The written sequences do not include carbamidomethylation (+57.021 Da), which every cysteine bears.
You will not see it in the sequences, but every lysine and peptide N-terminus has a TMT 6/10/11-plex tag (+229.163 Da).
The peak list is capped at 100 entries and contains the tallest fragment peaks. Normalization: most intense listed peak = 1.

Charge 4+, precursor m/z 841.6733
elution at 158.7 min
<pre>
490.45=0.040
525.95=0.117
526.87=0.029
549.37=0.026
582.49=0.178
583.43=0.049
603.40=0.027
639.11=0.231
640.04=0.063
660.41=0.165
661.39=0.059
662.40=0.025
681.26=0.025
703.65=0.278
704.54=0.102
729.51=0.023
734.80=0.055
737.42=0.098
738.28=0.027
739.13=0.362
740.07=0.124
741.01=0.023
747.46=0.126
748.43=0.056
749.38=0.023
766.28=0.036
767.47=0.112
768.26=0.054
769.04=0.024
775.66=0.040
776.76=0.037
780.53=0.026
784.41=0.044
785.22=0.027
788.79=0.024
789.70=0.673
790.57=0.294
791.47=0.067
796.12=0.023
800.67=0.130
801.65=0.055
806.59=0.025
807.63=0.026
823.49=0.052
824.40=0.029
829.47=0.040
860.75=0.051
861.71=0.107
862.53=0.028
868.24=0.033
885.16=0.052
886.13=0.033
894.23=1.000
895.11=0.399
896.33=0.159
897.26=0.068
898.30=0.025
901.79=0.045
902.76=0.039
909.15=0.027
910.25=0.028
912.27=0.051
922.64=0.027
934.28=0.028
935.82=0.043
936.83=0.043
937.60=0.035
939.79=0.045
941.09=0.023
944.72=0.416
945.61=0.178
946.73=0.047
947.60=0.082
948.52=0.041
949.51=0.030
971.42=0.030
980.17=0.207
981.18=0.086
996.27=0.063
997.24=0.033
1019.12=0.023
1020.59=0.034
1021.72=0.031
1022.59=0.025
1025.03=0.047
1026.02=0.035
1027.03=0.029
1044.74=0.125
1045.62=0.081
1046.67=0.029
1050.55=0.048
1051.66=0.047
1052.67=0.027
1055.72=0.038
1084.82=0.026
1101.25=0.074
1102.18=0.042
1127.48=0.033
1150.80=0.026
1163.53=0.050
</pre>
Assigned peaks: y5+ at 603.40, y6+ +G at 660.41, y7+ +S at 747.46, y9+ +SL at 947.60, y14++ at 737.42, y17++ +PDT at 894.23, y18++ +T at 944.72, y19++ +A at 980.17, y20++ +E at 1044.74, b3+ +MGM at 549.37, b8+ at 1050.55, b9++ +L at 582.49, b10++ +L at 639.11, b11++ +E at 703.65, b12++ +A at 739.13, b13++ +T at 789.70, y6+ isotope at 661.39, y7+ isotope at 748.43, y9+ isotope at 948.52
ID: MGMEAVMALLEATPDTPACVVSLSGNQSVR
Confidence: very strong
Close rivals: none
Chemical formula: C138[13C]4H240N37[15N]O47S4
Mass error: +2.8 ppm
Protein's organism: Bos taurus

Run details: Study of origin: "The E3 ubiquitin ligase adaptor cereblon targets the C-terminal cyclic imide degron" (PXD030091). The study covers Homo sapiens and Bos taurus. Experimental condition: material: eye lens; extract: tryptic peptides, high-pH reversed-phase fraction; fraction: 4. Digestion enzyme: trypsin. Data were collected with CID fragmentation on Orbitrap Fusion Lumos. The fragment scans are low resolution (about ±0.5 m/z).